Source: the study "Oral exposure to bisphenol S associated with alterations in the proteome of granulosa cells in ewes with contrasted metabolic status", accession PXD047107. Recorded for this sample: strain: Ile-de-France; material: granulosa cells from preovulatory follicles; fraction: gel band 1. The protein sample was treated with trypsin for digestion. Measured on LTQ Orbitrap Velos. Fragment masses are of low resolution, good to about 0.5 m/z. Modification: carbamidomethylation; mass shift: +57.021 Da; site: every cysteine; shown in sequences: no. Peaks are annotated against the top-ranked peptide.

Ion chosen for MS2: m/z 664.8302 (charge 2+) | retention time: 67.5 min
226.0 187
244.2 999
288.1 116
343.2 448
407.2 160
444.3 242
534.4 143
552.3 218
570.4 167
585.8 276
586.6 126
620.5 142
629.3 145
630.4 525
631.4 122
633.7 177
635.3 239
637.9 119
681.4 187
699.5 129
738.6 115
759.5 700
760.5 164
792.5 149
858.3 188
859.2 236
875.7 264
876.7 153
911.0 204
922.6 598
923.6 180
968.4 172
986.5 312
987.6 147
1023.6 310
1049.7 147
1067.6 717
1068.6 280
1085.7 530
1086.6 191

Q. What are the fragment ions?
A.
* 244.2 = y2 +PK
* 343.2 = y3 +V
* 444.3 = y4 +T
* 630.4 = y5 +W
* 759.5 = y6 +E
* 922.6 = y7 +Y
* 1023.6 = y8 +T
* 585.8 = y9^2 +F
* 407.2 = b4
* 570.4 = b5 +Y
* 699.5 = b6 +E
* 986.5 = b8 +WT
* 1085.7 = b9 +V
* 288.1 = b3-H2O
* 552.3 = b5-H2O
* 681.4 = b6-H2O
* 968.4 = b8-H2O
* 1067.6 = b9-H2O
* 631.4 = y5 iso1
* 760.5 = y6 iso1
* 923.6 = y7 iso1
* 987.6 = b8 iso1
* 1068.6 = b9-H2O iso1
* 1086.6 = b9 iso1

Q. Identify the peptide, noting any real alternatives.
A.
  GTFTYEWTVPK (secure, 99%)

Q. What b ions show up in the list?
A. b4, b5, b6, b8 and b9.

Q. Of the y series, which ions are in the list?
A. y2, y3, y4, y5, y6, y7, y8 and y9.